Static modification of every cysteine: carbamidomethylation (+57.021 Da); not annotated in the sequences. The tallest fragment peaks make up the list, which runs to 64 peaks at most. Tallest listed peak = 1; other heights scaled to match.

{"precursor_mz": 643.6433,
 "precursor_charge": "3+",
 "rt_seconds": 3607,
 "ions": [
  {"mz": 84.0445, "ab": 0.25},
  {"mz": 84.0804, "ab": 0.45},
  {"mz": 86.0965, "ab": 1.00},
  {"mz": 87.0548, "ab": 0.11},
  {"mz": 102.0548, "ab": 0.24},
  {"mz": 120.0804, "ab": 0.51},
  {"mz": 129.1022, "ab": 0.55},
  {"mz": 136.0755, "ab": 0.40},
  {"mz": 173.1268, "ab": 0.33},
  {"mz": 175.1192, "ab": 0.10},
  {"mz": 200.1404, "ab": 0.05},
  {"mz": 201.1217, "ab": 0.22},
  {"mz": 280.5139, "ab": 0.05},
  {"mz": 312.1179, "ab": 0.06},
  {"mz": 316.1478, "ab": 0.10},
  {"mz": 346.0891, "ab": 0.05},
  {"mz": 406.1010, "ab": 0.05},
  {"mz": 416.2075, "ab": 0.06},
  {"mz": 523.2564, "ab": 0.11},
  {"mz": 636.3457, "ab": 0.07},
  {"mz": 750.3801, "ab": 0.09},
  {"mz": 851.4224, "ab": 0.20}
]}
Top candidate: SLDLFNCEVTNLNAYR - 90%
Precursor mass error: -0.9 ppm
Intensity explained: 74%
Bonds covered: 7 of 15
Protein match: Acidic leucine-rich nuclear phosphoprotein 32 family member A (Anp32a, O35381)
Neutral mass: 1927.908 Da
Residues whose order the peaks leave open: S1-L2, L4-V9, N13-Y15
Peak labels:
y1: 175.12
y4: 523.26
y5: 636.35
y6: 750.38
y7: 851.42
b2: 201.12
b3: 316.15
a2: 173.13
E-H2O immonium: 84.04
L/I immonium: 86.10
N immonium: 87.05
E immonium: 102.05
F immonium: 120.08
Y immonium: 136.08

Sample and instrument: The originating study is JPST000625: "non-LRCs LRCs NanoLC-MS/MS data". The sample was obtained from Mus musculus. Cleaved with trypsin. Spectra were acquired on Q Exactive.